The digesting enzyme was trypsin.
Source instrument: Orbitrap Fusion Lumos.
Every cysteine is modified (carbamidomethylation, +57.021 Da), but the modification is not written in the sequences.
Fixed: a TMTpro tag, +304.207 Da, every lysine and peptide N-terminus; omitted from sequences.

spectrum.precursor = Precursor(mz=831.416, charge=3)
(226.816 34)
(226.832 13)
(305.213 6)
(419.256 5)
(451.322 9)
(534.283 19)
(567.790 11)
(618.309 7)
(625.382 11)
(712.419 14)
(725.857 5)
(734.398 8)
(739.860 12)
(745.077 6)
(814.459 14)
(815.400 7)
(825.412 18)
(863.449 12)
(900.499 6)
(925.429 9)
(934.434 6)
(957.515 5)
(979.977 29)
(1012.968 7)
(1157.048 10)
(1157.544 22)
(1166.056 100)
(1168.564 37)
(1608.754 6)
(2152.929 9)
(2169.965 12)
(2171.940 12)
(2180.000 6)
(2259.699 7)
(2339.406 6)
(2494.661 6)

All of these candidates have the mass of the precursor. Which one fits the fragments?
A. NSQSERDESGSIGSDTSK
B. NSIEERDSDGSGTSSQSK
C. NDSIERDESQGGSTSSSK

NDSIERDESQGGSTSSSK, labeled C. The b and y ions that match come to 2 for A, 3 for B and 14 for C.

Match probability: 0.99
Peaks accounted for:
451.322	y1 +K
625.382	y3 +SS
712.419	y4 +S
900.499	y6 +ST
957.515	y7 +G
815.400	y13^2
979.977	y16^2 +SIE
419.256	b1 +N
534.283	b2 +D
734.398	b4 +SI
863.449	b5 +E
567.790	b7^2 +RD
739.860	b10^2 +ESQ
934.434	b15^2
925.429	b15-H2O^2
1012.968	b17-NH3^2
825.412	precursor-H2O^3
305.213	whole tag